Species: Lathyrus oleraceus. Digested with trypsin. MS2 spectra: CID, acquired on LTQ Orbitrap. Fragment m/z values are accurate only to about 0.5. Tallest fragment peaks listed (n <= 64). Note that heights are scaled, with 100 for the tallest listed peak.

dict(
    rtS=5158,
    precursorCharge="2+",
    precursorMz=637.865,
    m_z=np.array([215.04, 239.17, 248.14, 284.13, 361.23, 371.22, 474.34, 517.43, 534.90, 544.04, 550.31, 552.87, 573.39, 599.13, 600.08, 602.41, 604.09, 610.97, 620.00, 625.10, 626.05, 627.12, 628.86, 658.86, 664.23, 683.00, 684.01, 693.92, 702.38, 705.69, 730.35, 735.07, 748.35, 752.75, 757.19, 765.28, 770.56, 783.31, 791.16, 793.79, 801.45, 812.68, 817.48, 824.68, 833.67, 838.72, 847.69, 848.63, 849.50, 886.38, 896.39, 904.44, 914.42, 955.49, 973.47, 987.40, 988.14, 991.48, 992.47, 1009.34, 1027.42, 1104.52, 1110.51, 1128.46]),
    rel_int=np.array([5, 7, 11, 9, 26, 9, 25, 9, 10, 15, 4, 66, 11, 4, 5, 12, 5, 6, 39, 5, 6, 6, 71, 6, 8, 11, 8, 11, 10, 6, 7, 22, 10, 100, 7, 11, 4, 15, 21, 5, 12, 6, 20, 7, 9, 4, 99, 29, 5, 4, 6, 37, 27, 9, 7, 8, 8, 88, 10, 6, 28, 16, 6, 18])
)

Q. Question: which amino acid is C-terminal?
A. Lysine (K).

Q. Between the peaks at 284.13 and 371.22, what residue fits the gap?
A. Peak-to-peak difference 87.09; matches serine (S), residue mass 87.03.

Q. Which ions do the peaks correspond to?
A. y_2 (248.14); y_3 (361.23); y_4 (474.34); y_5 (573.39); y_6 (702.38); y_7 (817.48); y_8 (904.44); y_9 (991.48); y_10 (1104.52); y_10 2+ (552.87); b_3 (284.13); b_4 (371.22); b_8 (801.45); b_9 (914.42); b_10 (1027.42); b_11 (1128.46); y_9-H2O (973.47); b_8-H2O (783.31); b_9-H2O (896.39); b_11-H2O (1110.51); parent-H2O 2+ (628.86); y_9 iso1 (992.47)

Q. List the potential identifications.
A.
1. GLLSSDEVLLTK [0.99]

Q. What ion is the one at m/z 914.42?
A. mz=914.42; ion=b_9; description=the first 9 residues (GLLSSDEVL), charge 1+

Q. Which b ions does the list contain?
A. b3, b4, b8, b9, b10 and b11.